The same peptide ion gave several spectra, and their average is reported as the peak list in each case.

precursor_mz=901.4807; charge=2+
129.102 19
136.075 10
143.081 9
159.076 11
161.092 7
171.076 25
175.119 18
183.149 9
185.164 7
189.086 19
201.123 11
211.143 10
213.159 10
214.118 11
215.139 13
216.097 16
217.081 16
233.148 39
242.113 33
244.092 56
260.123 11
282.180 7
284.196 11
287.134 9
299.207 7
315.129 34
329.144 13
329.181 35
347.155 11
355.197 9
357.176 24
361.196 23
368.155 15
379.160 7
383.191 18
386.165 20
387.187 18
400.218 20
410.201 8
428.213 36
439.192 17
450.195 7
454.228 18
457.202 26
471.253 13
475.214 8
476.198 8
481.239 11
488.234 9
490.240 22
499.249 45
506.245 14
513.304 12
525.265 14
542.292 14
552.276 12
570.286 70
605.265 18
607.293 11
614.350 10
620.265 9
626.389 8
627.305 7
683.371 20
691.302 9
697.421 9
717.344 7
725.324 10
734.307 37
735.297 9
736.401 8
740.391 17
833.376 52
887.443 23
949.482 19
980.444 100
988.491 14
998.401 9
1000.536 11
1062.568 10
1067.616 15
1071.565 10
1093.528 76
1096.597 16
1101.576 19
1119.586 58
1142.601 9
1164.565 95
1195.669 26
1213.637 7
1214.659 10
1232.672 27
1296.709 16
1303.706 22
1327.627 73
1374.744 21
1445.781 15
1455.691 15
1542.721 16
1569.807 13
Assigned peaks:
mz,ion
233.148,y_2 +TL
506.245,y_5 +TGD
607.293,y_6 +T
949.482,y_9 +KDV
1062.568,y_10 +L
1119.586,y_11 +G
1232.672,y_12 +I
1303.706,y_13 +A
1374.744,y_14 +A
1445.781,y_15 +A
244.092,b_3 +AGD
357.176,b_4 +I
428.213,b_5 +A
499.249,b_6 +A
570.286,b_7 +A
683.371,b_8 +I
740.391,b_9 +G
1096.597,b_12 +LKD
1195.669,b_13 +V
1296.709,b_14 +T
1569.807,b_17 +TGD
215.139,y_2-H2O
387.187,y_4-H2O
488.234,y_5-H2O
1101.576,y_11-H2O
1214.659,y_12-H2O
410.201,b_5-H2O
481.239,b_6-H2O
552.276,b_7-H2O
216.097,a_3
329.181,a_4
400.218,a_5
471.253,a_6
542.292,a_7
214.118,int AAA
242.113,int TTG-H2O
260.123,int TTG
284.196,int IGL
299.207,int GLK
Plausible peptides:
  AGDIAAAIGLKDVTTGDTL (prob. 99%)
Calculated monoisotopic mass: 1800.9469 Da | Explained intensity: 43% | Backbone bonds with an ion: 12 of 18 | Protein match: Elongation factor G (fusA, P0A6M8) | Protein's organism: Escherichia coli | Residues the ladder does not order: A1-D3, K11-D12, T15-D17, T18-L19

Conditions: Species: Escherichia coli. The spectra were recorded with HCD fragmentation.